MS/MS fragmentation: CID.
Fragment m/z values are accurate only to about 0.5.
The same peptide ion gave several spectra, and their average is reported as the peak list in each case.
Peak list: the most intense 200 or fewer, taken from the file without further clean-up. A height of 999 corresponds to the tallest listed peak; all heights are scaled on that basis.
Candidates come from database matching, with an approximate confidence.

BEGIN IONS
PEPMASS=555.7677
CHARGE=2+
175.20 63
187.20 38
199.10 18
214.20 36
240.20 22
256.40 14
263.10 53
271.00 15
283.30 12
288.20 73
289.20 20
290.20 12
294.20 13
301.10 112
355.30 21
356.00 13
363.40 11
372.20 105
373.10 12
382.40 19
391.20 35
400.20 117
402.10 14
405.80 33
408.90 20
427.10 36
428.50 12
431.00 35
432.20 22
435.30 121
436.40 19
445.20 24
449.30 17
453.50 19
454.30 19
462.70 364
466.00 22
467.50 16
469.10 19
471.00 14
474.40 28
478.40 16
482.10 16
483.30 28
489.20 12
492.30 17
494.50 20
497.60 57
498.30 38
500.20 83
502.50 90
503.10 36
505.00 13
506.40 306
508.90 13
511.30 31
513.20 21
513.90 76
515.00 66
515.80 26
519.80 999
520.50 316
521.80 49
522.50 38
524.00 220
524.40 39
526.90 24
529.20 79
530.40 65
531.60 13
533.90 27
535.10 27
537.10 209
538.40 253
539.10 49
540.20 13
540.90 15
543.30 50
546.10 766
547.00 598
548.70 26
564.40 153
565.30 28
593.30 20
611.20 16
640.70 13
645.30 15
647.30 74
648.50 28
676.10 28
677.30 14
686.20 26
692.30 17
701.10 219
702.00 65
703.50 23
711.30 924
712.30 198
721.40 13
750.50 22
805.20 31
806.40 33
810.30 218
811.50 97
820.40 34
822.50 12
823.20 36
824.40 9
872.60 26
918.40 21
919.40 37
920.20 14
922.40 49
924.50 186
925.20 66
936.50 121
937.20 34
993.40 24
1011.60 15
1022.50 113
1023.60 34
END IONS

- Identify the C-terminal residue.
  Arginine, i.e. R.

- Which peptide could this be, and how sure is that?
  VSNVM(+15.99)EM(+15.99)IR
Reliability: high

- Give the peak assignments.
  y1 175.20, y2 288.20, y3 435.30, y4 564.40, y5 711.30, y6 810.30, y7 924.50, y7^2+ 462.70, y8^2+ 506.40, b2 187.20, b3 301.10, b4 400.20, b7 823.20, b8 936.50, y8-18 993.40, b5-18 529.20, b8-18 918.40, b8-17 919.40, a4 372.20, y3 13C 436.40, y4 13C 565.30, y5 13C 712.30

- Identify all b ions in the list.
  b2, b3, b4, b7 and b8.

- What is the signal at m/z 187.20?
  m/z 187.20 is b2: the first 2 residues (VS), charge 1+.

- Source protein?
  Pre-mRNA-processing factor 39 (prp39, O74970), residues 490 to 498.